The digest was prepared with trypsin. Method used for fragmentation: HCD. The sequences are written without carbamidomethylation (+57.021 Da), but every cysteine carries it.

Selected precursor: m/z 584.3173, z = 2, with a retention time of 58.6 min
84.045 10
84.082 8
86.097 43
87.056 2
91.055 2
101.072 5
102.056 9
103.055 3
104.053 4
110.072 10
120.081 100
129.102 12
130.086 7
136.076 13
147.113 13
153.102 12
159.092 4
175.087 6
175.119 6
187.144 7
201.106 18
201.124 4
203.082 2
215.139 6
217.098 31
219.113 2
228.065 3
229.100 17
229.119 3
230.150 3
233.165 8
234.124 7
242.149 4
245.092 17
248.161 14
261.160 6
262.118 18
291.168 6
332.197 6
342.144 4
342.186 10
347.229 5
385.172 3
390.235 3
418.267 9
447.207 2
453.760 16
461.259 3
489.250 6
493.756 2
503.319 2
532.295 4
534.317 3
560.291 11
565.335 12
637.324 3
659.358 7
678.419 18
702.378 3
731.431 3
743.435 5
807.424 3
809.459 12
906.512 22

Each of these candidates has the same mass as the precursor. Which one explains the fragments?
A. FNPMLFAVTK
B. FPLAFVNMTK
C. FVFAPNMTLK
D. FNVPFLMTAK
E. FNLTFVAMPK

A, peptide FNPMLFAVTK. Matched b and y ions by option: 10 for A, 2 for B, 1 for C, 4 for D and 4 for E.

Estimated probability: 99%
Interpreted peaks:
ion	m/z
imm. K-NH3	84.082
imm. L/I	86.097
imm. N	87.056
imm. M	104.053
imm. F	120.081
y1-H2O	129.102
y1-NH3	130.086
y1	147.113
internal-PM-CO	201.106
internal-VT	201.124
internal-FA	219.113
internal-PM	229.100
y2-H2O	230.150
a2	234.124
b2-NH3	245.092
y2	248.161
b2	262.118
internal-LFA	332.197
b3-NH3	342.144
internal-PML	342.186
y3	347.229
y4	418.267
y8++	453.760
internal-PMLF	489.250
internal-PMLFA	560.291
y5	565.335
internal-PMLFAV	659.358
y6	678.419
y7	809.459
y8	906.512
Looks chimeric with: FIMESGAQGVEVIVSGK (3+), giving b2 261.160, y3 291.168, y4 390.235, y5 503.319, y7 731.431